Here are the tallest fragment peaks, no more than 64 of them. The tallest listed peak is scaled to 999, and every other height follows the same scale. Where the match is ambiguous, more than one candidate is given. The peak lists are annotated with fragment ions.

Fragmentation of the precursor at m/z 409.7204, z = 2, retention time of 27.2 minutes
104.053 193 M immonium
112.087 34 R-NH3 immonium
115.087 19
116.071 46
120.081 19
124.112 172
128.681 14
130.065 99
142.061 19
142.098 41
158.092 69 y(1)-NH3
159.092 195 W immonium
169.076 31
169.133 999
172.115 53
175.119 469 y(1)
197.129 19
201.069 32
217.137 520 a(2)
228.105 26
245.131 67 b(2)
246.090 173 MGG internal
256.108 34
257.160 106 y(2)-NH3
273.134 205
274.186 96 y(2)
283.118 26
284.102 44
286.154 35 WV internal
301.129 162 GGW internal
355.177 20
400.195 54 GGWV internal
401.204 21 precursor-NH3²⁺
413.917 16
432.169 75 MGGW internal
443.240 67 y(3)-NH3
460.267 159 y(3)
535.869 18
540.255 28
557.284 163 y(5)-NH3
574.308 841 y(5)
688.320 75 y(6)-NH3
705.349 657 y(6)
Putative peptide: LMGGWVR
Probability: 98%
Close rivals: -
Error: -0.8 ppm | Explained intensity: 68% | Bonds covered: 5 of 6 | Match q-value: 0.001 | Stretches of unproven order: none

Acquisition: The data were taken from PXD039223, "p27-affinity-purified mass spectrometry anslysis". Enzyme used for proteolysis: trypsin. Recorded with HCD fragmentation (instrument: Q Exactive HF).